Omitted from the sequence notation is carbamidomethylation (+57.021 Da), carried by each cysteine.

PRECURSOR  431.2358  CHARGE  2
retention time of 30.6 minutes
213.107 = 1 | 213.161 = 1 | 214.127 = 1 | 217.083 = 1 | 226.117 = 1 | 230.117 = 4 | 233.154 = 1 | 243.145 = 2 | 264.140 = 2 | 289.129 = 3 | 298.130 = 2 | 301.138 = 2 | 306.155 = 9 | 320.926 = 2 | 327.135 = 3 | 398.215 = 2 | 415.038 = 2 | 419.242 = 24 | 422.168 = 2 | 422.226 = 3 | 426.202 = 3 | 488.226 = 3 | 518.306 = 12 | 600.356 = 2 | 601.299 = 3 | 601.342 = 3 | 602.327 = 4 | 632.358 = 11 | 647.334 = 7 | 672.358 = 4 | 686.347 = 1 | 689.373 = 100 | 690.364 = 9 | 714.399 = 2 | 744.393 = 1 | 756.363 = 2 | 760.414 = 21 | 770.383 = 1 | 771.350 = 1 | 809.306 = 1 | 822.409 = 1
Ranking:
  TAGNVLMR (0.99)
Modified residues: none
Calculated mass: 860.4538 Da
Precursor error: +3.7 ppm
Share of listed intensity explained: 77%
Assigned peaks:
  306.155 y2 +MR
  419.242 y3 +L
  518.306 y4 +V
  632.358 y5 +N
  689.373 y6 +G
  760.414 y7 +A
  230.117 b3 +TAG
  289.129 y2-NH3
  672.358 y6-NH3
  327.135 b4-NH3
  426.202 b5-NH3
  422.226 precursor-H2O²⁺
  213.161 internal VL

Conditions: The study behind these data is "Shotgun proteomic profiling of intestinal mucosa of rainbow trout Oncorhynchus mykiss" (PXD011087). Sample: Oncorhynchus mykiss. Digestion: trypsin. Recorded on TripleTOF 5600.